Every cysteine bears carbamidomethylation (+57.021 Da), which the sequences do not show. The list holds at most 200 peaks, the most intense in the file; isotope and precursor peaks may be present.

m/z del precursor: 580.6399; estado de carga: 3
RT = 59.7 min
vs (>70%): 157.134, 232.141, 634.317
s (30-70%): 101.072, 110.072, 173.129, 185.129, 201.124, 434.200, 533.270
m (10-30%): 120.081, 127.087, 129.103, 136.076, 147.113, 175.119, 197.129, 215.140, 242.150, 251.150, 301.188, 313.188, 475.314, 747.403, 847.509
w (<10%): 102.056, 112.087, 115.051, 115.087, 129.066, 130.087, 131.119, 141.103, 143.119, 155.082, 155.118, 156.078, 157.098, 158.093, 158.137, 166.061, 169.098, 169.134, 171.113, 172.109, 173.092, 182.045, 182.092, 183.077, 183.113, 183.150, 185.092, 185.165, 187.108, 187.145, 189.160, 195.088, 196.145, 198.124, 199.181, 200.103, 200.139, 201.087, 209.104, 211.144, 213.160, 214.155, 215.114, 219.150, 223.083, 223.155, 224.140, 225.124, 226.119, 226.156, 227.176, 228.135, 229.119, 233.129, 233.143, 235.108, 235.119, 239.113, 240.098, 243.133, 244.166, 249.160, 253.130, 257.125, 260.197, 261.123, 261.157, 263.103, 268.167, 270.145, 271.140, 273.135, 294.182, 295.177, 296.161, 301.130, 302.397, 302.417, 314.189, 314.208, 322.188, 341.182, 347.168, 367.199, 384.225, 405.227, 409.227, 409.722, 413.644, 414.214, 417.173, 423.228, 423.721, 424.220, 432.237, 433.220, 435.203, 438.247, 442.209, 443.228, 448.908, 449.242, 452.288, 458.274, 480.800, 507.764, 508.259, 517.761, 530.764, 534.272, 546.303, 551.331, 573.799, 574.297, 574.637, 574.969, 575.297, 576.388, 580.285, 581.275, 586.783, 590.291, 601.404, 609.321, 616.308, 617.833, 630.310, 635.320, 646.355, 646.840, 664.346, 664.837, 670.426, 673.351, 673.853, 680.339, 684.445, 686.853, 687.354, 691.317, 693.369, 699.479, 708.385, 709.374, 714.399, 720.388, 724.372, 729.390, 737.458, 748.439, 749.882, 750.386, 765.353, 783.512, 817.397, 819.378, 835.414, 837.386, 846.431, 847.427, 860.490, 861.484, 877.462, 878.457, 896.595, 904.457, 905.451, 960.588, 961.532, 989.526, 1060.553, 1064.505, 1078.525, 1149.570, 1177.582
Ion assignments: 101.07 a1 | 110.07 Imm-H | 129.10 y1-H2O | 130.09 y1-NH3 | 136.08 Imm-Y | 147.11 y1 | 214.16 a2 | 224.14 b2-H2O | 225.12 b2-NH3 | 226.16 y2-H2O | 242.15 b2 | 244.17 y2 | 295.18 b3-H2O | 296.16 b3-NH3 | 301.19 y3 | 313.19 b3 | 314.19 b3 isotope | 322.19 int. LAH | 405.23 int. IHGP | 414.21 int. HIY | 423.23 b7-H2O²⁺ | 423.72 b7-NH3²⁺ | 424.22 b7-NH3²⁺ isotope | 433.22 b4-NH3 | 438.25 y4 | 507.76 y8²⁺ | 546.30 b5-NH3 | 551.33 y5 | 574.64 precursor-H2O³⁺ | 574.97 precursor-NH3³⁺ | 586.78 b9-NH3²⁺ | 708.39 b6-H2O | 709.37 b6-NH3 | 714.40 y6 | 749.88 y12²⁺ | 750.39 y12²⁺ isotope | 846.43 b7-NH3 | 847.43 b7-NH3 isotope | 877.46 y7 | 1177.58 y9
Top hit: QLAHIYHYYIHGPK
Est. probability: 0.99
Calculated monoisotopic mass: 1738.8944 Da | Error: +2.0 ppm | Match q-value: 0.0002 | From protein: Structural maintenance of chromosomes flexible hinge domain-containing protein 1 (SMCHD1, A6NHR9) | Stretches of unproven order: Q1-L2, H4-I5

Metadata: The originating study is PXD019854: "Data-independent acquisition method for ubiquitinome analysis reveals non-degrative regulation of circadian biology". Derived from Homo sapiens. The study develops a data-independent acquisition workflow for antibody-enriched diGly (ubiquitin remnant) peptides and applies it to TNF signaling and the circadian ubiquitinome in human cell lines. Recorded for this sample: strain: U2OS; material: cells; treatment: MG132 (proteasome inhibitor); dose: 10 µM; time: 4 h; medium: DMEM with 10% fetal bovine serum; extract: diGly (K-ε-GG) antibody enrichment; fraction: pool P1. Protease for the digest: trypsin. Setup: Q Exactive, HCD.